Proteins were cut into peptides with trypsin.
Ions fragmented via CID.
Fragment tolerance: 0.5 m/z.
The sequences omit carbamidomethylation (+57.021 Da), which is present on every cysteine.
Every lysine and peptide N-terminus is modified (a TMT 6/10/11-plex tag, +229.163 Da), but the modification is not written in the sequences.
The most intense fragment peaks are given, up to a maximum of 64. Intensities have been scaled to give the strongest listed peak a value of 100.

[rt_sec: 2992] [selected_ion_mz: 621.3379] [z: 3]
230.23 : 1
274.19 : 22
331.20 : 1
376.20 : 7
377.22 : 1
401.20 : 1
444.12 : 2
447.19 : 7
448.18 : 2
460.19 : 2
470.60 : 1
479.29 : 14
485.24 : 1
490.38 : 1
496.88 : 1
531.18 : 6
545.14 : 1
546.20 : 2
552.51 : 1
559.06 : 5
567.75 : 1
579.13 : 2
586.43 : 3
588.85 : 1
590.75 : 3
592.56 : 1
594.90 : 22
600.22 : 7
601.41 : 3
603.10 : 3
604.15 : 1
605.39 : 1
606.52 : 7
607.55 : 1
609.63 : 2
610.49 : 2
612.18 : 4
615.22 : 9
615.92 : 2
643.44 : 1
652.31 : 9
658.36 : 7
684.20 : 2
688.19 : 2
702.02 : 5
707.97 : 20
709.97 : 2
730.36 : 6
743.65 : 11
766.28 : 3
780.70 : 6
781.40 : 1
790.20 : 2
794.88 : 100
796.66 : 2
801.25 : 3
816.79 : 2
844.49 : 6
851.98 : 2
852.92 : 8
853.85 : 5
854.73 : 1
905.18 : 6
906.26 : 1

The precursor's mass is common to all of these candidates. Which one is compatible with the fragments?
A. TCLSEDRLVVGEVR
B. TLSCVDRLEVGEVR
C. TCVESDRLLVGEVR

B, namely TLSCVDRLEVGEVR. Totals of matched b and y ions: 16 for A, 21 for B and 12 for C.

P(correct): 99%
Peak identities: 274.19: y2, 460.19: y4, 479.29: y8++, 559.06: y5, 586.43: y10++, 615.22: prec-H2O+++, 652.31: b9++, 730.36: b11++, 766.28: y13++, 794.88: b12++, 801.25: y7, 844.49: b13++, 905.18: b6, 906.26: b6 M+1